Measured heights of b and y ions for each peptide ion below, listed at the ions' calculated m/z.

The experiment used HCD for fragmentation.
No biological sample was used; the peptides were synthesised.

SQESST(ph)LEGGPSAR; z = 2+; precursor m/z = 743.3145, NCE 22
175.119/10 "y1"
216.098/50 "b2"
246.156/5 "y2"
345.140/36 "b3"
430.241/20 "y4"
432.173/18 "b4"
487.262/26 "y5"
519.205/6 "b5"
544.284/100 "y6"
635.769/26 "y12^2"
673.326/89 "y7"
699.798/3 "y13^2"
786.410/20 "y8"
813.303/12 "b7"
942.345/24 "b8"
967.424/13 "y9"
999.367/6 "b9"
1054.456/21 "y10"
1056.388/6 "b10"
1141.489/46 "y11"
1240.473/2 "b12"
1270.531/34 "y12"
1311.510/3 "b13"

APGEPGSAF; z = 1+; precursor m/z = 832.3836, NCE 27
169.097/2 "b2"
226.119/1 "b3"
324.155/1 "y3"
355.161/11 "b4"
381.177/2 "y4"
452.214/2 "b5"
478.230/100 "y5"
509.235/3 "b6"
596.267/9 "b7"
607.272/1 "y6"
667.305/12 "b8"
761.346/10 "y8"

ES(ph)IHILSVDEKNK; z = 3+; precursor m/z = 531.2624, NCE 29
147.113/14 "y1"
259.650/29 "y4^2"
261.156/17 "y2"
317.164/21 "y5^2"
366.698/12 "y6^2"
389.251/13 "y3"
410.214/15 "y7^2"
466.756/22 "y8^2"
518.293/31 "y4"
523.298/14 "y9^2"
547.191/5 "b4"
591.828/31 "y10^2"
633.320/100 "y5"
660.275/6 "b5"
732.389/22 "y6"
819.421/38 "y7"
932.505/17 "y8"
1045.589/6 "y9"